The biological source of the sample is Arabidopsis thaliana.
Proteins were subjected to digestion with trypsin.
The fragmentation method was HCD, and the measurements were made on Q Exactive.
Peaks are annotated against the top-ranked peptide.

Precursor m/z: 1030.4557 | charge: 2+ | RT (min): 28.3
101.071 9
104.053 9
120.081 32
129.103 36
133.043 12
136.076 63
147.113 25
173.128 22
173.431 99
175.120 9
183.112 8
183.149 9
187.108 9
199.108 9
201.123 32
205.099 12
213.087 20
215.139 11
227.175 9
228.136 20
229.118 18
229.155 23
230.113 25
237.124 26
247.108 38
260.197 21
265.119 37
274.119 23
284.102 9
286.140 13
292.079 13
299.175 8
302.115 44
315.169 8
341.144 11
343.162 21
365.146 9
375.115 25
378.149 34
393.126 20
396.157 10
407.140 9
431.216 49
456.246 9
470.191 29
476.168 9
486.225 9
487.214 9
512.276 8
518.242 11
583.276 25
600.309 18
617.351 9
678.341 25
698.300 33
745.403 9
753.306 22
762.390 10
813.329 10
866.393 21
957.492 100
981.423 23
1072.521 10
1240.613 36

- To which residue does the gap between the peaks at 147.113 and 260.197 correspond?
  A difference of 113.084 is observed; it matches leucine or isoleucine (L/I), residue mass 113.084.

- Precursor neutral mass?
  M = (m/z − 1.00728) × 2 = 2058.897 Da.

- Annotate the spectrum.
  147.113	y1 +K
260.197	y2 +L
617.351	y5 +EID
745.403	y6 +Q
957.492	y8 +PD
1072.521	y9 +D
1240.613	y11 +PA
265.119	b2 +YT
396.157	b3 +M
129.103	y1-H2O
247.108	b2-H2O
378.149	b3-H2O
237.124	a2
341.144	int(PDQ)
375.115	int(TMC[Carbamidomethyl]-H2O)
393.126	int(TMC[Carbamidomethyl])
470.191	int(PDQE)
583.276	int(PDQEI)
698.300	int(PDQEID)
101.071	imm(Q)
104.053	imm(M)
133.043	imm(C(cam))
136.076	imm(Y)

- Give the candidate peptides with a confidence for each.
  YTMC[Carbamidomethyl]TYPADPDQEIDLK
Conf.: confident, 99%

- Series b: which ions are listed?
  b2 and b3.

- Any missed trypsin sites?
  No site was missed.

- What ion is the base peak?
  m/z 957.492 is y8: the last 8 residues (PDQEIDLK), charge 1+.